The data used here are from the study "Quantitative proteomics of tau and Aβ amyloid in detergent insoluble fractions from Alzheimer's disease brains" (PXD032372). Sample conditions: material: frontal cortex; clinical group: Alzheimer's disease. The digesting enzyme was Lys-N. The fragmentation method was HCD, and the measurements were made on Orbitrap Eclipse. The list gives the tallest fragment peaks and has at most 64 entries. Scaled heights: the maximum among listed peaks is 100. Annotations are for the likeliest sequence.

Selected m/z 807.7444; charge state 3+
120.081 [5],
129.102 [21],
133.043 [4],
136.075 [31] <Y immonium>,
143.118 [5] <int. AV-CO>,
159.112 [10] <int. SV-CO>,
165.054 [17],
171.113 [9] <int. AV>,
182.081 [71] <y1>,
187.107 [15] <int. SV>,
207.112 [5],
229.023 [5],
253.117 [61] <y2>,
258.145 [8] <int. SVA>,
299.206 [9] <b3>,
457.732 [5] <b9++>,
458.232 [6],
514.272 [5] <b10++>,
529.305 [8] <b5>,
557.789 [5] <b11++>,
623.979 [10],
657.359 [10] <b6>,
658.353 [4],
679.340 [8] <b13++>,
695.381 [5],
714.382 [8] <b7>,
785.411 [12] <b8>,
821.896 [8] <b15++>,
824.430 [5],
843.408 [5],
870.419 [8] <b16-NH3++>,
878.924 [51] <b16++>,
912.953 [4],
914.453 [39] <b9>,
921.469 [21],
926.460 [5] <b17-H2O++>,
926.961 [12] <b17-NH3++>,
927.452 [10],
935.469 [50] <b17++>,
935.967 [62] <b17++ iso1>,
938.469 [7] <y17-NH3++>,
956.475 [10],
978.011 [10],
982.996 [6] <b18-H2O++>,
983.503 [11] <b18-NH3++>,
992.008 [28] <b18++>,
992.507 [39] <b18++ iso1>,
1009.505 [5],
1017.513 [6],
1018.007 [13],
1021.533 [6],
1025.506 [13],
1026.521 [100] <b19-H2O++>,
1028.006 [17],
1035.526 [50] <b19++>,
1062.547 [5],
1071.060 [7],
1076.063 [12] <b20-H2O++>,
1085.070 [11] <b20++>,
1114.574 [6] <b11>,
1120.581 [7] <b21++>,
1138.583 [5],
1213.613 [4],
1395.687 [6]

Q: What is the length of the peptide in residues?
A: 22 amino acid residues.

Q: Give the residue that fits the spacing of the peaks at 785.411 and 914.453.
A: A gap of 129.042 fits glutamate (E), residue mass 129.043.

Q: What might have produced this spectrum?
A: KAVTEQGAELSNEERNLLSVAY
Assignment confidence: confident, 99%
Lower-ranked matches: n/a

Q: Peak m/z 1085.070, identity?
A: m/z 1085.070 corresponds to b20++, i.e. the first 20 residues (KAVTEQGAELSNEERNLLSV), charge 2+.